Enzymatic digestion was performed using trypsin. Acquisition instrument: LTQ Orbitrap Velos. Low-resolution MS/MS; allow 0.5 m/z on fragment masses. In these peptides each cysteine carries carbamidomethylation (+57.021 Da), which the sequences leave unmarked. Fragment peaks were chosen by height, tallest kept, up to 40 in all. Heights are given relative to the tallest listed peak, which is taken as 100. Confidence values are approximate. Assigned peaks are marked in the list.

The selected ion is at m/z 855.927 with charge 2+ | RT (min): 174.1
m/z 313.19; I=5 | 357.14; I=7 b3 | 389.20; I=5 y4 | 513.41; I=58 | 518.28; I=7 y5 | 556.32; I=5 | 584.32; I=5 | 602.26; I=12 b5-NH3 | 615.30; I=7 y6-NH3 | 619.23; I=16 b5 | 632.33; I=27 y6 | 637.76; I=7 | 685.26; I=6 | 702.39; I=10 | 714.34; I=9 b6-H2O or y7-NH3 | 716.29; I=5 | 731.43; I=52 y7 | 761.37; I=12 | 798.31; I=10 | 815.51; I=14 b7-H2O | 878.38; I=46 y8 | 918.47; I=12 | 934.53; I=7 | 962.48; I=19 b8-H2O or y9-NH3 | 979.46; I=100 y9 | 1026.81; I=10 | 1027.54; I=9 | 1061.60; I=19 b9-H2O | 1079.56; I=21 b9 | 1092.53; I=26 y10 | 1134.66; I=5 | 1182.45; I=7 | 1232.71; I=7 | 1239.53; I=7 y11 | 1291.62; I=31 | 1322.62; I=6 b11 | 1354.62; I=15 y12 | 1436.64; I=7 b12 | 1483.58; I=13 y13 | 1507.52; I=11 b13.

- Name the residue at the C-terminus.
  That is lysine (K).

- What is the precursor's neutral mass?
  By the relation M = (m/z − 1.00728) × 2, M is 1709.839 Da.

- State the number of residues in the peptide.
  The peptide has 15 residues.

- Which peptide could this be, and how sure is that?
  NLEDFLTFVNENAGK
How sure: 99%
Could also be: none in contention

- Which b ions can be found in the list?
  b3, b5, b9, b11, b12 and b13.